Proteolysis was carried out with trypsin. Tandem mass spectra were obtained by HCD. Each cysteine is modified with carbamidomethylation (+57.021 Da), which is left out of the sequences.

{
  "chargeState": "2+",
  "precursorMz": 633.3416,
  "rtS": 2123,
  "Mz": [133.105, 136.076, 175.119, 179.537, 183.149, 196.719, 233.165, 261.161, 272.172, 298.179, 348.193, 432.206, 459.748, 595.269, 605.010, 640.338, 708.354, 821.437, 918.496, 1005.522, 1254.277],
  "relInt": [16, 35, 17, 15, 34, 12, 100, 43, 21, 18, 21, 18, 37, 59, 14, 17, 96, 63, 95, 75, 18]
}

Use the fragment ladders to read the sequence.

Precursor (2+) at m/z 633.3416: neutral mass 1264.669 Da.

y series | from C-terminus | start H2O + H+ (19.018):
y1 175.119: +156.101 = R
y2 272.172: +97.053 = P
y3 432.206: +160.034 = C(+57.02)
y4 595.269: +163.063 = Y
y5 708.354: +113.085 = L/I
y6 821.437: +113.083 = L/I
y7 918.496: +97.059 = P
y8 1005.522: +87.026 = S
How far from the last y ion to MH+? 260.15 = tentatively F + L/I, order unknown

b series, read from the N-terminus, beginning at a proton (1.007):
b2 261.161: +260.154 = tentatively F + L/I, order unknown
b3 348.193: +87.032 = S

The steps fix <gap 260.154>SPLLYCPR, where a mass stands for residues that they leave open. Each L may be isoleucine.

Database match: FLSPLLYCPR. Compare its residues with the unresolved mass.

The gap of 260.154 is FL, calculated 260.152.
Whole peptide: calculated 1264.664 Da, measured 1264.669.

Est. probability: 0.99
Peak annotations: imm(Y) (136.08); y1 (175.12); a2 (233.17); b2 (261.16); y2 (272.17); int(LSP) (298.18); b3 (348.19); y3 (432.21); y7++ (459.75); y4 (595.27); y5 (708.35); y6 (821.44); y7 (918.50); y8 (1005.52)